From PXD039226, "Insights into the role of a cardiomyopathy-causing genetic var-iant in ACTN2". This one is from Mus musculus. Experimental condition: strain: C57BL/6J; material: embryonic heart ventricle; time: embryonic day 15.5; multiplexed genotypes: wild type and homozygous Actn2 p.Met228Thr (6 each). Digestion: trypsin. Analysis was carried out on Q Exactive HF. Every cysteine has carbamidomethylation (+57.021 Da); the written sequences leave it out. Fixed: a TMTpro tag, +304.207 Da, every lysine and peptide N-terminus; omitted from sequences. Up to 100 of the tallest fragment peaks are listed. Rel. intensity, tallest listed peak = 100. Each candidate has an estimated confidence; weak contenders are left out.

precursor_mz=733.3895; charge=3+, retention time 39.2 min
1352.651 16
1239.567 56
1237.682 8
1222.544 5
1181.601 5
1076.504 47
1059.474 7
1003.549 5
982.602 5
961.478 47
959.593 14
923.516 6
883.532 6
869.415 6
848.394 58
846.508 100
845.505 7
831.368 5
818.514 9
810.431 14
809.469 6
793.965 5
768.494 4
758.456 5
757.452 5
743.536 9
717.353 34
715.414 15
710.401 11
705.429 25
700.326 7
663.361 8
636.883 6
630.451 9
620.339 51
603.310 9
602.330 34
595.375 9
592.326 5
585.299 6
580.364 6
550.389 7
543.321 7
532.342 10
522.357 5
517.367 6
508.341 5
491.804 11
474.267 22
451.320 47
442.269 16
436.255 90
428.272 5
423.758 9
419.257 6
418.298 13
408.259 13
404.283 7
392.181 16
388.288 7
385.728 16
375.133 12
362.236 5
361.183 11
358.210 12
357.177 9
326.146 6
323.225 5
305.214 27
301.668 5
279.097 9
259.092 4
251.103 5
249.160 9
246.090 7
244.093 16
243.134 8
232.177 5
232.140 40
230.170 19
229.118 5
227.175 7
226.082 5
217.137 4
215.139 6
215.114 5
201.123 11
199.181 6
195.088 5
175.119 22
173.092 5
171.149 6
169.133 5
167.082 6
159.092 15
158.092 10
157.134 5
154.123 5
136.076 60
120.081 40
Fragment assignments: 175.119 y1; 232.140 y2; 361.183 y3; 474.267 y4; 603.310 y5; 717.353 y6; 848.394 y7; 961.478 y8; 1076.504 y9; 1239.567 y10; 1352.651 y11; 436.255 b1; 620.339 b3; 846.508 b5; 959.593 b6; 1237.682 b8; 158.092 y1-NH3; 215.114 y2-NH3; 585.299 y5-H2O; 700.326 y6-NH3; 831.368 y7-NH3; 1059.474 y9-NH3; 1222.544 y10-NH3; 602.330 b3-H2O; 715.414 b4-H2O; 408.259 a1; 818.514 a5; 199.181 int(LI-CO); 201.123 int(SL); 215.139 int(EL-CO); 226.082 int(NE-H2O); 227.175 int(LI); 229.118 int(DI); 243.134 int(EL); 244.093 int(NE); 246.090 int(MN); 251.103 int(YD-CO); 279.097 int(YD); 357.177 int(NEL); 375.133 int(MNE); 392.181 int(IYD); 136.076 immonium Y; 305.214 whole tag
Proposed sequence: MPSLIIYDIMNELEGR - very strong
Monoisotopic mass: 2197.1448 Da | Bond coverage: 13 of 15 | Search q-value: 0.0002 | Source protein: Small ribosomal subunit protein mS39 (Ptcd3, Q14C51) | Location: 388-403 | Species: Mus musculus